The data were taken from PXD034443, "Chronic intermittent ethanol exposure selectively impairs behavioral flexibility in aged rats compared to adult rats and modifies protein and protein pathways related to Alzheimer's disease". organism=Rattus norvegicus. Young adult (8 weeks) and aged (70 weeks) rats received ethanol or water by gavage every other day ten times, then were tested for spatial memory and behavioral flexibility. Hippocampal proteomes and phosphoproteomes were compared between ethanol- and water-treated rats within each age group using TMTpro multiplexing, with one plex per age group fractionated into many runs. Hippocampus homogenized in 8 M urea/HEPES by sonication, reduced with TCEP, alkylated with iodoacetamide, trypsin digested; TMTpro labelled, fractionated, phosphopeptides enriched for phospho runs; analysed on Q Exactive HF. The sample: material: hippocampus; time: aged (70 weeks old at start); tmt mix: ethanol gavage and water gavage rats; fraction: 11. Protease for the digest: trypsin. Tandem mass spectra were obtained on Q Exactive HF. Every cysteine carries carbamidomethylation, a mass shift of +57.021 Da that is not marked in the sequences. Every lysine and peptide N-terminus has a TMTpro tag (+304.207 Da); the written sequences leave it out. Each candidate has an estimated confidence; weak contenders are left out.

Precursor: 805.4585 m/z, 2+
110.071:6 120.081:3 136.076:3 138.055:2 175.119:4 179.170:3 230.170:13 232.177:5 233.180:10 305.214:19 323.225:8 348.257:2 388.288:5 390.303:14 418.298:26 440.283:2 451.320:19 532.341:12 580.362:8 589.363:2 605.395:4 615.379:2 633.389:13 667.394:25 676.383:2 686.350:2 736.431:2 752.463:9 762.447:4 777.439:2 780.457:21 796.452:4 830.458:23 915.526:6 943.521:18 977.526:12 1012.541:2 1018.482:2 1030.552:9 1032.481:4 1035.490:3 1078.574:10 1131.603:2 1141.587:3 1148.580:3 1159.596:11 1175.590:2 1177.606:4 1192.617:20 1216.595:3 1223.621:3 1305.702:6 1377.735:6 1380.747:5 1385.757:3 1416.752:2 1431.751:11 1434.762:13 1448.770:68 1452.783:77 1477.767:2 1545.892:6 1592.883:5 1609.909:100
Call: INTFYSEK
Confidence: confident
Mods: only the fixed ones | Calculated mass: 1608.9009 Da | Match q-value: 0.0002 | Protein: Solute carrier family 53 member 1 (Xpr1, A0A8I6GL93) | Residues: 69-76 | Species: Rattus norvegicus
Peak annotations: 120.081 is imm F, 136.076 is imm Y, 305.214 is tag ion, 390.303 is a1, 418.298 is b1, 451.320 is y1, 532.341 is b2, 580.362 is y2, 605.395 is a3, 615.379 is b3-H2O, 633.389 is b3, 667.394 is y3, 752.463 is a4, 762.447 is b4-H2O, 780.457 is b4, 796.452 is precursor-H2O++, 830.458 is y4, 915.526 is a5, 943.521 is b5, 977.526 is y5, 1012.541 is b6-H2O, 1030.552 is b6, 1078.574 is y6, 1131.603 is a7, 1141.587 is b7-H2O, 1159.596 is b7, 1175.590 is y7-NH3, 1192.617 is y7, 1609.909 is precursor